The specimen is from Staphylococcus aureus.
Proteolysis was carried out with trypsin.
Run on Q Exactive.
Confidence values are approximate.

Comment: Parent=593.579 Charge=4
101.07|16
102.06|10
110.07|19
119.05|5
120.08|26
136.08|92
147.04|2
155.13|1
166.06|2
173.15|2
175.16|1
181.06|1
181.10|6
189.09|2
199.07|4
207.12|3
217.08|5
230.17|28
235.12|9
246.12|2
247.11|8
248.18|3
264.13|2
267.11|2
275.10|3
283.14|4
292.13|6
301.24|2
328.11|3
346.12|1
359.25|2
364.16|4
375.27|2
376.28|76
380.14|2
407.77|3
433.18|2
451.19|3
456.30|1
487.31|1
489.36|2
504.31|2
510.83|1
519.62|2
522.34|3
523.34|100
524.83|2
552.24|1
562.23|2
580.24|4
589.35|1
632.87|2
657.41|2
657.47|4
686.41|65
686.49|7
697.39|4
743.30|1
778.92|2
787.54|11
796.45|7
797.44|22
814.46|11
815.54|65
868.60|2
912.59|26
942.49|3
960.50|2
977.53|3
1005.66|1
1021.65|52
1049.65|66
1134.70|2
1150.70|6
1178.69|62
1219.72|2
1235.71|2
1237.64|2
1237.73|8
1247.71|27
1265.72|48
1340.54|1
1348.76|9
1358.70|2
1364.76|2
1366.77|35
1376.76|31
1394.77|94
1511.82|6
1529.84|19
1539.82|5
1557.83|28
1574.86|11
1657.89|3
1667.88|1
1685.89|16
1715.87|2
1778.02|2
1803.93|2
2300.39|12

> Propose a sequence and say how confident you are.
[TMT6plex]-VK[TMT6plex]EPHESEYQYFK[TMT6plex], secure, 99%

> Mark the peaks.
101.07 immonium Q | 102.06 immonium E | 110.07 immonium H | 120.08 immonium F | 136.08 immonium Y | 189.09 int ES-CO | 199.07 int ES-H2O | 207.12 int PH-CO | 217.08 int ES | 230.17 tag ion | 235.12 int PH | 264.13 int YQ-CO | 267.11 int HE | 292.13 int YQ | 301.24 a1 | 328.11 int ESE-H2O | 346.12 int ESE | 359.25 y1-NH3 | 364.16 int EPH | 376.28 y1 | 380.14 int SEY | 451.19 int PHES | 487.31 int K[TMT6plex]E | 523.34 y2 | 580.24 int PHESE | 686.41 y3 | 686.49 b2 | 743.30 int PHESEY | 787.54 a3 | 796.45 y4-H2O | 797.44 y4-NH3 | 814.46 y4 | 815.54 b3 | 912.59 b4 | 960.50 y5-NH3 | 977.53 y5 | 1021.65 a5 | 1049.65 b5 | 1150.70 a6 | 1178.69 b6 | 1237.73 a7 | 1247.71 b7-H2O | 1265.72 b7 | 1366.77 a8 | 1376.76 b8-H2O | 1394.77 b8 | 1529.84 a9 | 1539.82 b9-H2O | 1557.83 b9 | 1657.89 a10 | 1667.88 b10-H2O | 1685.89 b10

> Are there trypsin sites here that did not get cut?
1 skipped, after K2.

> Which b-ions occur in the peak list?
b2, b3, b4, b5, b6, b7, b8, b9 and b10.

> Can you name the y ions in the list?
y1, y2, y3, y4 and y5.

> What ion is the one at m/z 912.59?
Peak at m/z 912.59, assigned b4: the first 4 residues (VKEP), charge 1+.